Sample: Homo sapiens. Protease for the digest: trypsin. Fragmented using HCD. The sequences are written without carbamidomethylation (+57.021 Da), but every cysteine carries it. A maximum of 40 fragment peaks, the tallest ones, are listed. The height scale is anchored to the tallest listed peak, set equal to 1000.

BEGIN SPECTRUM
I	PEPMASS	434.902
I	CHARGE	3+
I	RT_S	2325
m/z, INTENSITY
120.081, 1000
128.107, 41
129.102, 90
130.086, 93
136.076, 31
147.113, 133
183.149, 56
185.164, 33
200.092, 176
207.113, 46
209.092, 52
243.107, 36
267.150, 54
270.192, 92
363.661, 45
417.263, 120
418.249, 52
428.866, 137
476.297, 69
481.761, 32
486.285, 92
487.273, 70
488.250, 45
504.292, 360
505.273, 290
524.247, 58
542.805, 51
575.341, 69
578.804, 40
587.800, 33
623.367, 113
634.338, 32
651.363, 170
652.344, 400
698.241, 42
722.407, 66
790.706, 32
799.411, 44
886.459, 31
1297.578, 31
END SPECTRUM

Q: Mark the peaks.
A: 120.081 Imm-F, 129.102 y1-H2O, 130.086 y1-NH3, 147.113 y1, 270.192 b2, 417.263 b3, 418.249 y3, 476.297 a4, 486.285 b4-H2O, 487.273 b4-NH3, 488.250 y4-NH3, 504.292 b4, 505.273 y4, 578.804 b9 2+, 623.367 a5, 634.338 b5-NH3, 651.363 b5, 652.344 y5, 799.411 y6

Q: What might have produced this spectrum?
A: RLFSFFSRDK 0.99

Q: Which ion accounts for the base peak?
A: The peak at m/z 120.081 belongs to Imm-F, i.e. the immonium ion of phenylalanine.

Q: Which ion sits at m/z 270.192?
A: You are looking at b2 at m/z 270.192, which corresponds to the first 2 residues (RL), charge 1+.

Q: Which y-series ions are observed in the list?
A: y1, y3, y4, y5 and y6.

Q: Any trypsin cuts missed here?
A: Yes, 2: after R1 and R8.